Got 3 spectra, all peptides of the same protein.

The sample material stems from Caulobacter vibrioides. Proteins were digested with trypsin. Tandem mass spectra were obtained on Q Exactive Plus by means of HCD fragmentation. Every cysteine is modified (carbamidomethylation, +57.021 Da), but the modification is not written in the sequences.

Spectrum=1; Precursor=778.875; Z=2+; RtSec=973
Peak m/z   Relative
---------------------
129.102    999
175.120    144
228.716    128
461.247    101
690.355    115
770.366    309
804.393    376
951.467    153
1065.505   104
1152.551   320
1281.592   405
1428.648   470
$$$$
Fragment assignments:
mz,ion
175.120,y1 +R
461.247,y4 +ATN
690.355,y6 +TQ
804.393,y7 +N
951.467,y8 +F
1065.505,y9 +N
1152.551,y10 +S
1281.592,y11 +E
1428.648,y12 +F
770.366,p-NH3²⁺
Possible sequences:
1. KFESNFNTQATNR (0.99)

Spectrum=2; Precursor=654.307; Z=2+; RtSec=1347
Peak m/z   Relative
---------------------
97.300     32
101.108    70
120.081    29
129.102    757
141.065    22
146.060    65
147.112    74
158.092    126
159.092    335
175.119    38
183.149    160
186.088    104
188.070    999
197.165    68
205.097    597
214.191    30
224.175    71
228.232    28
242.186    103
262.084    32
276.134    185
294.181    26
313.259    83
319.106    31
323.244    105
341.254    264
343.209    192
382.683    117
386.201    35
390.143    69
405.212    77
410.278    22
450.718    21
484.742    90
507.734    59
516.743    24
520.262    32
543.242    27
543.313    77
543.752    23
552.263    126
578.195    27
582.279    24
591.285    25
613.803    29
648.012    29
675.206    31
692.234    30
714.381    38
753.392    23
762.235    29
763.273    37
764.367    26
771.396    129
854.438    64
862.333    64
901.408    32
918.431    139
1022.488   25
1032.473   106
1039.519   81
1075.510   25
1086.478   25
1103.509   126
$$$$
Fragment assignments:
mz,ion
205.097,y1 +W
276.134,y2 +A
242.186,b2 +KI
341.254,b3 +V
543.313,b5 +SD
714.381,b7 +GN
771.396,b8 +G
386.201,b8²⁺
918.431,b9 +M[Oxidation]
1032.473,b10 +N
516.743,b10²⁺
1103.509,b11 +A
552.263,b11²⁺
224.175,b2-H2O
323.244,b3-H2O
410.278,b4-H2O
753.392,b8-H2O
854.438,b9-CH4SO
901.408,b9-NH3
450.718,b9-H2O²⁺
507.734,b10-H2O²⁺
1039.519,b11-CH4SO
1086.478,b11-NH3
543.752,b11-NH3²⁺
101.108,a1
214.191,a2
313.259,a3
158.092,int. NA-CO
186.088,int. NA
262.084,int. M[Oxidation]N
319.106,int. NGM[Oxidation]
390.143,int. GM[Oxidation]NA
159.092,imm(W)
Possible sequences:
1. KIVSDGNGM[Oxidation]NAW (0.99)

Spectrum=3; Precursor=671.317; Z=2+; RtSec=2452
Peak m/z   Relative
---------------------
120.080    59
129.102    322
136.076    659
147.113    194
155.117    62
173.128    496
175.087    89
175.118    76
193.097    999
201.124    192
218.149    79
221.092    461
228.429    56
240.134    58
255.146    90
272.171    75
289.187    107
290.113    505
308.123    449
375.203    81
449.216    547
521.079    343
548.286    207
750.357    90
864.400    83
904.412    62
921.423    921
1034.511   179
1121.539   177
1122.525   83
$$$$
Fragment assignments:
mz,ion
147.113,y1 +K
218.149,y2 +A
289.187,y3 +A
449.216,y4 +C
548.286,y5 +V
750.357,y6 +W[Oxidation]
864.400,y7 +N
921.423,y8 +G
1034.511,y9 +L
1121.539,y10 +S
221.092,b2 +GY
308.123,b3 +S
129.102,y1-H2O
201.124,y2-NH3
290.113,b3-H2O
193.097,a2
136.076,imm(Y)
Possible sequences:
1. GYSLGNW[Oxidation]VCAAK (0.90)

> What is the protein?
Lysozyme C (LYZ, P00698, Gallus gallus).

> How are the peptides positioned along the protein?
GYSLGNWVCAAK (40-51), KFESNFNTQATNR (51-63), KIVSDGNGMNAW (115-126).

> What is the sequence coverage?
Coverage: 36 of 147 residues, 24%.